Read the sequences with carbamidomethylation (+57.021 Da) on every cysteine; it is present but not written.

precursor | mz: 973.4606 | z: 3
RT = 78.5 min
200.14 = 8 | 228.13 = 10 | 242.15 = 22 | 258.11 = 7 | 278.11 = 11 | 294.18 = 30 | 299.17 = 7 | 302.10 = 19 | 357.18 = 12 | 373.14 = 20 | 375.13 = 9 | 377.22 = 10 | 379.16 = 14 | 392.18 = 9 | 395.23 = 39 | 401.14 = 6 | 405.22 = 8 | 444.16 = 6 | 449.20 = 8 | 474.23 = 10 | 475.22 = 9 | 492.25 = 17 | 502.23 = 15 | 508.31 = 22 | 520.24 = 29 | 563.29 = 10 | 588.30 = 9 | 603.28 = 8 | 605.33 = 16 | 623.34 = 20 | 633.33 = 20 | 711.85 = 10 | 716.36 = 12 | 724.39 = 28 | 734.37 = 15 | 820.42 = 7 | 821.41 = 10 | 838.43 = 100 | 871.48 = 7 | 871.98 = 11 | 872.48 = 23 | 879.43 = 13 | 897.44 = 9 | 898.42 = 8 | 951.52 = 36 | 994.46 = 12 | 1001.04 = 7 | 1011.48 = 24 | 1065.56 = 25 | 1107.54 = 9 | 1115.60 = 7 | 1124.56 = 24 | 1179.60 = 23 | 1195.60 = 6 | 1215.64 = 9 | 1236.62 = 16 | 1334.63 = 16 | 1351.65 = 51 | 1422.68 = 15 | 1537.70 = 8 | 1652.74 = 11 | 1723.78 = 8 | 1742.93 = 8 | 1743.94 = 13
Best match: AGLYDITYNIAADDAN[Deamidated]GNNINTDLTFK, 99%
Modified residues: deamidation on N16 | Mass error: -0.6 ppm | Matched intensity: 83% | Taxon: Psylliodes chrysocephalus | Precursor neutral mass: 2917.360 Da | Order taken from the database: A1-L3, F26-K27
Peaks accounted for:
  200.14 internal NI-CO
  228.13 internal NI
  242.15 b3+
  258.11 internal AAD
  278.11 internal YN
  294.18 y2+
  299.17 internal NIA
  302.10 internal ADD
  373.14 internal AADD
  377.22 y3-H2O+
  379.16 internal TYN
  392.18 internal LYD
  395.23 y3+
  401.14 internal N[Deamidated]GNN
  405.22 b4+
  449.20 internal GLYD
  492.25 a5+
  502.23 b5-H2O+
  508.31 y4+
  520.24 b5+
  605.33 y5-H2O+
  623.34 y5+
  633.33 b6+
  711.85 y13++
  716.36 b7-H2O+
  724.39 y6+
  734.37 b7+
  820.42 y7-H2O+
  821.41 y7-NH3+
  838.43 y7+
  879.43 b8-H2O+
  897.44 b8+
  951.52 y8+
  994.46 b9-NH3+
  1011.48 b9+
  1065.56 y9+
  1107.54 b10-NH3+
  1124.56 b10+
  1179.60 y10+
  1195.60 b11+
  1236.62 y11+
  1334.63 y12-NH3+
  1351.65 y12+
  1422.68 y13+
  1652.74 y15+
  1723.78 y16+

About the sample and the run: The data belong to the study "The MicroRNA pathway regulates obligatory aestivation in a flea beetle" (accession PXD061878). Source species: Psylliodes chrysocephalus. Sample details: material: whole body, adult females (pool of 4). Peptides were generated by digestion with trypsin. Acquisition details: instrument Q Exactive, fragmentation HCD.